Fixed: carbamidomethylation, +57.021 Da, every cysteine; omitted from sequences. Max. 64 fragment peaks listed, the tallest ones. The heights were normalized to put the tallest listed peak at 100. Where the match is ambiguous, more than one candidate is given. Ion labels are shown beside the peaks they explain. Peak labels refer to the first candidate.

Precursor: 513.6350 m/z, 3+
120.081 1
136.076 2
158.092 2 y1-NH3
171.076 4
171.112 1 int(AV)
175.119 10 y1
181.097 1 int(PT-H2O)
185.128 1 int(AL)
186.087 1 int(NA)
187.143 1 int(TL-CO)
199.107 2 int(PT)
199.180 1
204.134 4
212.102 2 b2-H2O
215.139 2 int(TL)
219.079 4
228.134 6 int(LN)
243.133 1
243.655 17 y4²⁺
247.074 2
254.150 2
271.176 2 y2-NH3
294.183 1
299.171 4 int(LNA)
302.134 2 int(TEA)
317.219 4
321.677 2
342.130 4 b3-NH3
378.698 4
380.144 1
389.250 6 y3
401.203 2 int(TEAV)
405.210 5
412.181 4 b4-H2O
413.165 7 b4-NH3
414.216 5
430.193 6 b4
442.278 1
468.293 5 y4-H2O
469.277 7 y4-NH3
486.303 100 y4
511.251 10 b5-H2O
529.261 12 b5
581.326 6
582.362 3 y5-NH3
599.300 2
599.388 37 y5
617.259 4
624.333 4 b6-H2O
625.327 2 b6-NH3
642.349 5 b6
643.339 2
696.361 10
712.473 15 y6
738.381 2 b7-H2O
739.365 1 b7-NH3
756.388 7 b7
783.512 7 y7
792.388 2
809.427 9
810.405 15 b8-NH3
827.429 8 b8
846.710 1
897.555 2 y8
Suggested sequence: QTEAVLNALLPTLR
Conf.: 99%
PTMs: none
Monoisotopic mass: 1537.8828 Da
Precursor mass error: +0.2 ppm
Intensity explained: 80%
Bond coverage: 9 of 13
Protein: Kinesin-like protein KIF18A (KIF18A, Q8NI77)
Position in protein: 568-581
Species: Homo sapiens
Order not fixed by the main ion series: Q1-A4, T12-L13

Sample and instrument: The origin of the sample is Homo sapiens. The digesting enzyme was trypsin. Precursor fragmentation: HCD.